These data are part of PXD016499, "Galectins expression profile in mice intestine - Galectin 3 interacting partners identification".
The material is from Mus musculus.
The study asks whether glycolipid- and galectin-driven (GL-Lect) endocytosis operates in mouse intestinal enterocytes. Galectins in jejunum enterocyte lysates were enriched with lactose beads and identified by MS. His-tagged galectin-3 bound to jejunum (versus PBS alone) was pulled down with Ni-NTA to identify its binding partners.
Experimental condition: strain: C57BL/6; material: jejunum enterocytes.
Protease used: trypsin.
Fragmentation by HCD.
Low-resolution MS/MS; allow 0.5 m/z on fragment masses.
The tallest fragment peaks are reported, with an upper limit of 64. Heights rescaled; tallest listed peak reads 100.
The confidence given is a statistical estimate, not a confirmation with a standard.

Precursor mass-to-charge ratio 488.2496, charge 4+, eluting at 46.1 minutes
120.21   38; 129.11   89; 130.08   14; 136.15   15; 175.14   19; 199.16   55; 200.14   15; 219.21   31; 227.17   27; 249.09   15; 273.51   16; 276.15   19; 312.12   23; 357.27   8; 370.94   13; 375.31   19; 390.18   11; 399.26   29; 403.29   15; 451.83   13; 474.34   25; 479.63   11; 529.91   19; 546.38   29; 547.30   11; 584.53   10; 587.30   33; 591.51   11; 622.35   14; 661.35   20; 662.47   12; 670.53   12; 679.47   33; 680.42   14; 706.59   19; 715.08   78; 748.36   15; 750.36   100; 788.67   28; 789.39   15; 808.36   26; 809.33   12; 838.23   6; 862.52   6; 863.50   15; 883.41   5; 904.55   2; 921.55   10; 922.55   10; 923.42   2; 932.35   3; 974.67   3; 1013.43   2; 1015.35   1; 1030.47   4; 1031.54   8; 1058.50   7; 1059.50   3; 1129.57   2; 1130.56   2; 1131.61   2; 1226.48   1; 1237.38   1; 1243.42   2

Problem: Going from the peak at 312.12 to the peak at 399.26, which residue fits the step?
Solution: Observed difference: 87.14. Matching residue: serine (S). Residue mass: 87.03.

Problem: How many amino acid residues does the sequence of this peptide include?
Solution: 16 amino acid residues.

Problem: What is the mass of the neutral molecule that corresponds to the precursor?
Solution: Applying (m/z − 1.00728) × 4 yields 1948.969 Da.

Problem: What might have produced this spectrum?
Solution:
  FKVFANGQHLFDFSHR	almost certain, 99%

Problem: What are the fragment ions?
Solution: {"y1": 175.14, "y2": 312.12, "y3": 399.26, "y4": 546.38, "y5": 661.35, "y6": 808.36, "y7": 921.55, "y8": 1058.50, "y8²⁺": 529.91, "y10²⁺": 622.35, "y11²⁺": 679.47, "y12²⁺": 715.08, "y13²⁺": 788.67, "y14²⁺": 838.23, "b2": 276.15, "b3": 375.31, "y11-H2O²⁺": 670.53, "b3-H2O": 357.27, "imm(F)": 120.21, "y4 iso1": 547.30, "y6 iso1": 809.33, "y8 iso1": 1059.50}